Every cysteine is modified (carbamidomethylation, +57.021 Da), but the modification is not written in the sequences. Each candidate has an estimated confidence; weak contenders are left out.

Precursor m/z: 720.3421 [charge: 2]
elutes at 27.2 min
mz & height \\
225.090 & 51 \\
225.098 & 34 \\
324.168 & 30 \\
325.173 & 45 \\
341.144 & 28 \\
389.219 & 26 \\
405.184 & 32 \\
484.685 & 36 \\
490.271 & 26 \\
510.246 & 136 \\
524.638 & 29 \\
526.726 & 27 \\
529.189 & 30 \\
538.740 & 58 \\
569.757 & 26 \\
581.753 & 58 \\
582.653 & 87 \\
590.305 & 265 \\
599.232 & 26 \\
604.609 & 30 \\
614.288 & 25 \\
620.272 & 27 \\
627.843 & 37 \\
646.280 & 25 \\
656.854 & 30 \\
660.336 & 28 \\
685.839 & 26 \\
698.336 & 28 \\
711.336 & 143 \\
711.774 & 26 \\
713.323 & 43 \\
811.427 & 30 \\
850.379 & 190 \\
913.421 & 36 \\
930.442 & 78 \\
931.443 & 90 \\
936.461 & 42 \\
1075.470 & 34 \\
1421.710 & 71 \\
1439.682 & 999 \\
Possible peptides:
#1 HSVWPQDPGFNR (0.65)
Precursor neutral mass: 1438.670 Da
Interpreted peaks:
m/z 1439.682: p
m/z 590.305: y5
m/z 850.379: b7
m/z 711.336: p-H2O^2+
m/z 510.246: b4
m/z 931.443: y8 13C
m/z 930.442: y8
m/z 913.421: y8-NH3
m/z 225.098: b2
m/z 324.168: b3
m/z 341.144: internal-PQD

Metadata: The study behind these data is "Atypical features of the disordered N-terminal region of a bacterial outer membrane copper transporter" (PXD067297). Taxonomy: Caulobacter vibrioides NA1000. Recorded for this sample: strain: NA1000; medium: PYE. Peptides were produced with trypsin as the protease. The spectra were recorded on timsTOF Pro.